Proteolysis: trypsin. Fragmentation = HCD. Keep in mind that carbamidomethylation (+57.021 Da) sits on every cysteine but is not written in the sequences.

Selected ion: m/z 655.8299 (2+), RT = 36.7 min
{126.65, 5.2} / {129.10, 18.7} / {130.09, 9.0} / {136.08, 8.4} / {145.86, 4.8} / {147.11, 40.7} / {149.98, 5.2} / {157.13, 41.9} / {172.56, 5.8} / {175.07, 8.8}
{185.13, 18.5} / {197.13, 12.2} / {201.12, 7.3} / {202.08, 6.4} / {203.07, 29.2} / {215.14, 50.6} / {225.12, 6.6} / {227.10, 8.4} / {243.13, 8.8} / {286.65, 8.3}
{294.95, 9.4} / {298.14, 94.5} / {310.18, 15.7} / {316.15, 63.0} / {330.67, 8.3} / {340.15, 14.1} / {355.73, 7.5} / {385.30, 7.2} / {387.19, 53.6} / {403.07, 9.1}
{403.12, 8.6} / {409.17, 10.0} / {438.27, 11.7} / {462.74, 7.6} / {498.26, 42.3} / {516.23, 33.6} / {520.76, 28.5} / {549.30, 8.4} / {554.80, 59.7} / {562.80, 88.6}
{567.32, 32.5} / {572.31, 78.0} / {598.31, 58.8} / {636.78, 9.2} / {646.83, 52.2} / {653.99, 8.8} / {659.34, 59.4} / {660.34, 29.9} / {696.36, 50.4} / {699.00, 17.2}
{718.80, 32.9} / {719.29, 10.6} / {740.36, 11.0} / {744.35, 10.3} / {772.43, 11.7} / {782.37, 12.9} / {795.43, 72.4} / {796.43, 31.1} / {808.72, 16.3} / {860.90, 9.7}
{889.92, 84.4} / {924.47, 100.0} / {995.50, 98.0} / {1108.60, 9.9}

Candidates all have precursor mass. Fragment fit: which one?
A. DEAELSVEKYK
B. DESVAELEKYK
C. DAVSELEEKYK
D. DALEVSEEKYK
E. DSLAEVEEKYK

Choice E, DSLAEVEEKYK. Matched b and y ion counts: 6 for A, 6 for B, 8 for C, 8 for D and 18 for E.

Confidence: confident
What each peak is:
mz,ion
129.10,y1-H2O
130.09,y1-NH3
136.08,immonium Y
147.11,y1
157.13,LA-CO internal
175.07,a2
185.13,LA internal
201.12,SL internal
203.07,b2
298.14,b3-H2O
310.18,y2
316.15,b3
387.19,b4
438.27,y3
462.74,y7++
498.26,y8++
516.23,b5
549.30,y4-H2O
554.80,y9++
567.32,y4
598.31,y10++
646.83,precursor-H2O++
696.36,y5
744.35,b7
795.43,y6
924.47,y7
995.50,y8
1108.60,y9